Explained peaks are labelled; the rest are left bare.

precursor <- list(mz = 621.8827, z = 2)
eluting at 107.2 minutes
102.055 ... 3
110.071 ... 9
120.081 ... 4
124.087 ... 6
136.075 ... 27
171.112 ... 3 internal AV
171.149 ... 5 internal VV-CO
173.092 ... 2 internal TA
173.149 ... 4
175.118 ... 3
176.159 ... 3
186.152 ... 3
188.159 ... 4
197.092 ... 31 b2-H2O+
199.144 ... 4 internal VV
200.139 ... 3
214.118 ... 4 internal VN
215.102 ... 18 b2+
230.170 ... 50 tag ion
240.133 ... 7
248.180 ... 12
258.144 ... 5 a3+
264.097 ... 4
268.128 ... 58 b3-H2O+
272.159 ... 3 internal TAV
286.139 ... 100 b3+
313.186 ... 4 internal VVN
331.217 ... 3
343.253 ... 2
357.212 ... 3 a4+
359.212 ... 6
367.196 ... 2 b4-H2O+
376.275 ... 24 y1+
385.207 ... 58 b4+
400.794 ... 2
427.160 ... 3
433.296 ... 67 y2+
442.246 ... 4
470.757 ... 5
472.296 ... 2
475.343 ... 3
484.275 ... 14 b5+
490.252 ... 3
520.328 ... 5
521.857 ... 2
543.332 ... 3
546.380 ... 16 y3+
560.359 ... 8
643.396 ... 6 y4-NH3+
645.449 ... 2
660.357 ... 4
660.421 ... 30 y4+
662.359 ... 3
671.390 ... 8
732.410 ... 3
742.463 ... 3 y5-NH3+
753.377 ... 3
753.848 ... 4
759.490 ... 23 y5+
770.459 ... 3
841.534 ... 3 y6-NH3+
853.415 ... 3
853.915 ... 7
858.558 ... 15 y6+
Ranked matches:
1. (ac)-ATAVVVNIGK(tmt) - 99%
Molecular formula: C53[13C]4H100N13[15N]O16 | Monoisotopic mass: 1241.7546 Da | Precursor error: -3.0 ppm | Cleavages seen: 8 of 9 | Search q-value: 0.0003 | Protein's organism: Mus musculus | Order taken from the database: A1-T2

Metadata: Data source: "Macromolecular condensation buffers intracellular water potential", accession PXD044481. Source organism: Mus musculus. Sample details: material: primary lung fibroblasts; tmt channels: control, hypoosmotic, hyperosmotic, low temperature, high temperature (duplicates) mixed in one run. The sample was digested using trypsin. Precursors were fragmented using HCD; instrument: Q Exactive.